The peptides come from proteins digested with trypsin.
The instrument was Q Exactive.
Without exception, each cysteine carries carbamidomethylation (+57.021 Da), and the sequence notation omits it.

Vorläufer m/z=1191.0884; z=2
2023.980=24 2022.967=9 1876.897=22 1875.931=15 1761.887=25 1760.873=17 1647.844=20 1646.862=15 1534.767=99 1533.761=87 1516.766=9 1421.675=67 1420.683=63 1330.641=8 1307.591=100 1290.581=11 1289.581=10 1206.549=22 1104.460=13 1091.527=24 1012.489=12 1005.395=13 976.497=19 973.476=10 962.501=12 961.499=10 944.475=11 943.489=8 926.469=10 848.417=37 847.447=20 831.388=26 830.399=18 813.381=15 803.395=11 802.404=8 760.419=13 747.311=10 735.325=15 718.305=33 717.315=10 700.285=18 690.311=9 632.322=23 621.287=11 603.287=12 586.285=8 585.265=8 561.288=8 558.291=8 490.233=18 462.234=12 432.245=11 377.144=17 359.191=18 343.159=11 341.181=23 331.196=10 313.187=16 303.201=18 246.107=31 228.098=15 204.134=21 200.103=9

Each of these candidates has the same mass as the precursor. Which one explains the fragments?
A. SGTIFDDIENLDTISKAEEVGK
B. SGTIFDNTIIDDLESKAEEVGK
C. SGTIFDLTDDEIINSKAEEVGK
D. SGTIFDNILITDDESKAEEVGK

D; SGTIFDNILITDDESKAEEVGK.

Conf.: almost certain
Matched peaks: y(2) +GK (204.134) | y(3) +V (303.201) | y(4) +E (432.245) | y(5) +E (561.288) | y(6) +A (632.322) | y(7) +K (760.419) | y(8) +S (847.447) | y(9) +E (976.497) | y(10) +D (1091.527) | y(11) +D (1206.549) | y(12) +T (1307.591) | y(13) +I (1420.683) | y(14) +L (1533.761) | y(15) +I (1646.862) | y(16) +N (1760.873) | y(17) +D (1875.931) | y(18) +F (2022.967) | b(3) +SGT (246.107) | b(4) +I (359.191) | b(6) +FD (621.287) | b(7) +N (735.325) | b(8) +I (848.417) | b(9) +L (961.499) | y(12)-H2O (1289.581) | y(12)-NH3 (1290.581) | b(3)-H2O (228.098) | b(4)-H2O (341.181) | b(6)-H2O (603.287) | b(7)-H2O (717.315) | b(7)-NH3 (718.305) | b(8)-H2O (830.399) | b(8)-NH3 (831.388) | b(9)-H2O (943.489) | b(9)-NH3 (944.475) | a(4) (331.196) | internal DNI (343.159) | internal FDN (377.144) | b(9) isotope (962.501) | y(13) isotope (1421.675) | y(14) isotope (1534.767) | y(16) isotope (1761.887)